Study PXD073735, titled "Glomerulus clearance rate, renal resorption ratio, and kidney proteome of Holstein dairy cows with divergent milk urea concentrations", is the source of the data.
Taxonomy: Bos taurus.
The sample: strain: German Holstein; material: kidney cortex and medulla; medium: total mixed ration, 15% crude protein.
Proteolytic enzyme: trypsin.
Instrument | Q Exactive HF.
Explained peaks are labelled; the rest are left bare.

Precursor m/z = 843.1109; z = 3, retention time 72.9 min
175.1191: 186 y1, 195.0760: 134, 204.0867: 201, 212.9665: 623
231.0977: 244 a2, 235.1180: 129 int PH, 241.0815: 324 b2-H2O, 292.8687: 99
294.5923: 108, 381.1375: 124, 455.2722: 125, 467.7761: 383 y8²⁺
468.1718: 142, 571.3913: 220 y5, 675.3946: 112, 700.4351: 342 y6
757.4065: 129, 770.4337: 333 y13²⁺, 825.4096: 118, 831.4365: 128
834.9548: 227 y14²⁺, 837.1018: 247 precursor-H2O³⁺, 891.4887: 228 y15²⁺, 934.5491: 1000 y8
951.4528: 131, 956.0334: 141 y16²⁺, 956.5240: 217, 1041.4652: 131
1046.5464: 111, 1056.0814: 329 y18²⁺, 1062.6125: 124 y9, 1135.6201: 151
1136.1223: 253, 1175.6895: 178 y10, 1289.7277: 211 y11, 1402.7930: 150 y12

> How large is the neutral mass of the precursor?
M = (m/z − 1.00728) × 3 = 2526.311 Da.

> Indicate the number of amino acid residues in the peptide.
Number of residues: 22.

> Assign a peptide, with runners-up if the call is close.
- EEGTSLELEHLNLQPHEGLLLR, firm, 99%